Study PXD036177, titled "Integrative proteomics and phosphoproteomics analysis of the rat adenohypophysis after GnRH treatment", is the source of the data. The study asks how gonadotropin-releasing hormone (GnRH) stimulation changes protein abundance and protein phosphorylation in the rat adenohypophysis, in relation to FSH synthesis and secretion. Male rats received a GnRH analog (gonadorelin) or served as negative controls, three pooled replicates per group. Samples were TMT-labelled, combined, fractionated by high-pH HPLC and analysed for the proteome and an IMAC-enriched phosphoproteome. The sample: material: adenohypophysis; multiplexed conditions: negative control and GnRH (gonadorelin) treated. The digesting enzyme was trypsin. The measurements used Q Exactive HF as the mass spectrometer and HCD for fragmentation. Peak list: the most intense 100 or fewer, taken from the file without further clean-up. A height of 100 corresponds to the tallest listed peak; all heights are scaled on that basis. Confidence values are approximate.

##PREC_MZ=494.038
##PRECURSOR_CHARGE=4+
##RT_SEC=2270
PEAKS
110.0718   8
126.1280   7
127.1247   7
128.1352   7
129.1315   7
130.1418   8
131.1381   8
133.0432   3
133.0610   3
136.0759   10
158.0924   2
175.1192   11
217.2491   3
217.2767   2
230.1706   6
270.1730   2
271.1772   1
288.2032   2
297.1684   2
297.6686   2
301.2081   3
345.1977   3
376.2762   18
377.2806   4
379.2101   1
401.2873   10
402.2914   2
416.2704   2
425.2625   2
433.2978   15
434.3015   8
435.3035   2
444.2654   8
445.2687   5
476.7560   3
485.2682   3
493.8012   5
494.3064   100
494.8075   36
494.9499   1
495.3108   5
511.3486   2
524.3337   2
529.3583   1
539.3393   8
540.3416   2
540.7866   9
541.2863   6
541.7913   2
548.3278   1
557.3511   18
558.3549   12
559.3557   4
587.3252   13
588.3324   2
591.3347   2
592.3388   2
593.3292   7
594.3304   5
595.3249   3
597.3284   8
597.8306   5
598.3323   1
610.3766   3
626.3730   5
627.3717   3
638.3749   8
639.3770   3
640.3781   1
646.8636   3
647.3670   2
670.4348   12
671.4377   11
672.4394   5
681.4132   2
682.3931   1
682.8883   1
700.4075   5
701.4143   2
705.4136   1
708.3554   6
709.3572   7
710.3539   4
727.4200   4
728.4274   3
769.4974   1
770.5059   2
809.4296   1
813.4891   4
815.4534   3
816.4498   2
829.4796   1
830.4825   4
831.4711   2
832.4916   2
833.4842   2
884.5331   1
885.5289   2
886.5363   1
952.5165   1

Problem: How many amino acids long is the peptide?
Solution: Length: 13 residues.

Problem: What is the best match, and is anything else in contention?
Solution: [+229.1629]-TNEQIHQLVAAYK[+229.1629] - almost certain, 99%

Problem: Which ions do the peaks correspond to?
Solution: 376.2762 (y1+); 136.0759 (Y immonium); 540.7866 (b7++); 130.1418 (reporter); 110.0718 (H immonium); 597.3284 (b8++); 539.3393 (y2+); 131.1381 (reporter); 127.1247 (reporter); 128.1352 (reporter); 126.1280 (reporter); 129.1315 (reporter); 541.2863 (b7++ 13C); 230.1706 (intact tag); 597.8306 (b8++ 13C); 377.2806 (y1+ 13C); 815.4534 (b5+); 476.7560 (b6++); 646.8636 (b9++); 610.3766 (y3+); 647.3670 (b9++ 13C); 681.4132 (y4+); 541.7913 (b7++ 13C2); 540.3416 (y2+ 13C); 270.1730 (y2++); 816.4498 (b5+ 13C); 952.5165 (b6+); 598.3323 (b8++ 13C2); 379.2101 (internal-QIH)

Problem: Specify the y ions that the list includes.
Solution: y1, y2, y3 and y4.

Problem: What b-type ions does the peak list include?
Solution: b5, b6, b7, b8 and b9.